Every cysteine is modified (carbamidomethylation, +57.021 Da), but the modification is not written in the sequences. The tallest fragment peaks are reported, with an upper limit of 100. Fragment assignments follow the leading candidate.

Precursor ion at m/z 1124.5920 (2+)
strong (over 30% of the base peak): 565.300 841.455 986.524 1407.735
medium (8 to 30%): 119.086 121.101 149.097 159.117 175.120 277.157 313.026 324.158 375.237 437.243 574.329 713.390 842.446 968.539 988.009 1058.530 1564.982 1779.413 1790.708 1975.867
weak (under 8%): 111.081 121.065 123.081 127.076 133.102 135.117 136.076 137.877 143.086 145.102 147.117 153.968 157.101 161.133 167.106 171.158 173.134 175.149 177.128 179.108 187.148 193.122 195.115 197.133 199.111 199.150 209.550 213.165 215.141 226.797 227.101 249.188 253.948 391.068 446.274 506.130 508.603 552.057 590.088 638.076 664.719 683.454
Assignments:
175.12 → y1 +R
375.24 → y3 +SL
446.27 → y4 +A
574.33 → y5 +Q
968.54 → y9
1407.74 → y13
986.52 → y18^2+
277.16 → b2 +YL
713.39 → b6
841.46 → b7 +Q
324.16 → internal PPE
437.24 → internal LPPE
565.30 → internal PPELQ
136.08 → immonium Y
Leading candidate: YLPPELQPVNEGSLHQASLR
Confidence in the match: 0.90
Alternatives: none close
Mods: none | Molecular formula: C100H158N28O31 | Theoretical neutral mass: 2247.1648 Da | Backbone bonds with an ion: 8 of 19 | Protein's organism: Homo sapiens | Measured neutral mass: 2247.169 Da

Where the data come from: organism=Homo sapiens. Digest: trypsin. Fragmentation was done with HCD.